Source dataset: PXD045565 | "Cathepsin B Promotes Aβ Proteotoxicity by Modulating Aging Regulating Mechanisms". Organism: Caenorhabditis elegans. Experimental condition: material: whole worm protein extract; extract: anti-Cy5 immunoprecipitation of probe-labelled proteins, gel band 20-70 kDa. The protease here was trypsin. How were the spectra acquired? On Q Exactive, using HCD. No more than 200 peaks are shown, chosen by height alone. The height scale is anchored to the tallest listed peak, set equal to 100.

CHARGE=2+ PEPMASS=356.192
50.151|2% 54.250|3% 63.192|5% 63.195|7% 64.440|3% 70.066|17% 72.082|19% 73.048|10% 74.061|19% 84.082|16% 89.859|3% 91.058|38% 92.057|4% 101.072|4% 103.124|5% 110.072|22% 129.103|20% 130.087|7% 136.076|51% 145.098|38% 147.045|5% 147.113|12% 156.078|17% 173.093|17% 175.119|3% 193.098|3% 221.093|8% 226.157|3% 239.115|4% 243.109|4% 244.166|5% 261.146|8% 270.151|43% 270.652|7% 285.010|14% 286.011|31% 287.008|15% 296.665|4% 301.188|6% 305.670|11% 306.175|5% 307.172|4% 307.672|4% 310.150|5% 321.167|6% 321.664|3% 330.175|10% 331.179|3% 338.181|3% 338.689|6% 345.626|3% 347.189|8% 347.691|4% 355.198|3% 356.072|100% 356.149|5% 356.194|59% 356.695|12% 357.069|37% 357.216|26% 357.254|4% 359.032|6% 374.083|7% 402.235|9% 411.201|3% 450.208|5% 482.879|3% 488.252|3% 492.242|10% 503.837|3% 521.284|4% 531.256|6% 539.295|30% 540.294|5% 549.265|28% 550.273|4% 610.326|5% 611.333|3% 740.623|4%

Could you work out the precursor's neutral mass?
710.369 Da, found by subtracting 1.00728 from the m/z and multiplying the difference by 2.

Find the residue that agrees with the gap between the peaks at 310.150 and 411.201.
The interval measures 101.051 and matches threonine (T), residue mass 101.048.

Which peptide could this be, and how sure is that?
TAHTGPK, 90%

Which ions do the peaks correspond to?
ion	m/z
imm. P	70.066
a1	74.061
imm. K-NH3	84.082
imm. H	110.072
y1-H2O	129.103
y1-NH3	130.087
a2	145.098
y1	147.113
b2	173.093
y2-H2O	226.157
HT internal	239.115
y2	244.166
y5-H2O++	261.146
y5++	270.151
y5++ isotope	270.652
y6-H2O++	296.665
y3	301.188
y6++	305.670
b3	310.150
precursor-H2O++	347.189
precursor-H2O++ isotope	347.691
precursor++	356.194
precursor++ isotope	356.695
y4	402.235
b4	411.201
b5-H2O	450.208
y5-H2O	521.284
y5	539.295
y5 isotope	540.294
y6	610.326
y6 isotope	611.333

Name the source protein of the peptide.
Malate dehydrogenase, mitochondrial (mdh-2, O02640), residues 82 to 88.

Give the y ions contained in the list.
y1, y2, y3, y4, y5 and y6.

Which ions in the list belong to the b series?
b2, b3 and b4.